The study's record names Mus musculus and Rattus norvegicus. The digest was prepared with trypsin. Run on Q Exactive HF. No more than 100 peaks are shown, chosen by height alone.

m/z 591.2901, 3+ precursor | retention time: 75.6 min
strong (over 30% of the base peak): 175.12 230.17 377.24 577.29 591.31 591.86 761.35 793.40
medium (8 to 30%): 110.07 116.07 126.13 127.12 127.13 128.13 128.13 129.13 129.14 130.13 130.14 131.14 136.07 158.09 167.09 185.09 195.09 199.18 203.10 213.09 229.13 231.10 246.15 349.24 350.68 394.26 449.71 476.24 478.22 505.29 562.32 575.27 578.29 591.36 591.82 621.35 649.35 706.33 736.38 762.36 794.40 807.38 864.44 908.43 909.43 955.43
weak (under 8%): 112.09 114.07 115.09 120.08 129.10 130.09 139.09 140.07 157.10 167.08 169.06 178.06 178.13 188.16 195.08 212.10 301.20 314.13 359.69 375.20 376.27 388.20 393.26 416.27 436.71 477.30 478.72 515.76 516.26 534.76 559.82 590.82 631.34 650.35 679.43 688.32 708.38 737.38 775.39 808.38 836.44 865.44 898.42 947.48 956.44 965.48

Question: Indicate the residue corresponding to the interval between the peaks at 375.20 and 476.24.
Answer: With a residue mass of 101.05, threonine (T) matches the gap of 101.04.

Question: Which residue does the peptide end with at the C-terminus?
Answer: R, arginine.

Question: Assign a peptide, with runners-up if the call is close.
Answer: [TMT6plex]-FQGSSGATTETTEAR
Match probability: 99%

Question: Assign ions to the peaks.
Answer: y1 at 175.12, y2 at 246.15, y3 at 375.20, y4 at 476.24, y5 at 577.29, y6 at 706.33, y7 at 807.38, y8 at 908.43, b1 at 377.24, b2 at 505.29, b3 at 562.32, b4 at 649.35, b5 at 736.38, b6 at 793.40, b7 at 864.44, b8 at 965.48, y1-NH3 at 158.09, y2-NH3 at 229.13, y6-H2O at 688.32, b4-H2O at 631.34, b6-H2O at 775.39, b8-H2O at 947.48, a1 at 349.24, a2 at 477.30, a4 at 621.35, a5 at 708.38, a7 at 836.44, TT-H2O internal at 185.09, TT internal at 203.10, TE-H2O internal at 213.09, TE internal at 231.10, immonium R-NH3 at 112.09, immonium F at 120.08, cleaved tag at 230.17, reporter at 126.13, reporter at 127.12, reporter at 127.13, reporter at 128.13, reporter at 128.13, reporter at 129.13, reporter at 129.14, reporter at 130.13, reporter at 130.14, reporter at 131.14, y5 13C at 578.29, b4 13C at 650.35, b5 13C at 737.38, b6 13C at 794.40, y7 13C at 808.38, b7 13C at 865.44, y8 13C at 909.43

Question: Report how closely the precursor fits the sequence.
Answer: Since the calculated m/z is 591.2935, the error works out to -5.8 ppm.

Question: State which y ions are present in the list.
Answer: y1, y2, y3, y4, y5, y6, y7 and y8.

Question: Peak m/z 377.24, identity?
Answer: m/z 377.24 corresponds to b1, i.e. the first residue (F), charge 1+.